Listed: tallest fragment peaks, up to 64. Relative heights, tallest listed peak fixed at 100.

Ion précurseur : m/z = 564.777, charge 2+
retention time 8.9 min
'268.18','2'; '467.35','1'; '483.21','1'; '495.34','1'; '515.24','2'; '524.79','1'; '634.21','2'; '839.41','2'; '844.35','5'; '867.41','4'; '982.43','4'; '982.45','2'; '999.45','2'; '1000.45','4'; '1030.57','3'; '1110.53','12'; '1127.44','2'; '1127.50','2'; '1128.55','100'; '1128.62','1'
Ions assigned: 634.21 [y4], 844.35 [y6 +PI], 1000.45 [y7 +R], 495.34 [b4], 867.41 [b6 +Y(+79.97)E], 982.43 [b7 +D], 268.18 [b2-NH3], 483.21 [b7-NH3++], 467.35 [a4], 839.41 [a6], 1128.55 [precursor]
Peptide candidates:
- KRPIY(+79.97)EDK	high, 99%
Chemical formula: C47H78N13O17P
Monoisotopic mass: 1127.5376 Da
Backbone bonds with an ion: 5 of 7
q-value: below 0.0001
Organism: Homo sapiens
Precursor neutral mass: 1127.539 Da

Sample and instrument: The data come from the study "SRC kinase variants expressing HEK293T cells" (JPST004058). This one is from Homo sapiens. Recorded for this sample: strain: HEK293T; material: cell lysate; extract: TiO2 phosphopeptide enrichment. Protease: trypsin.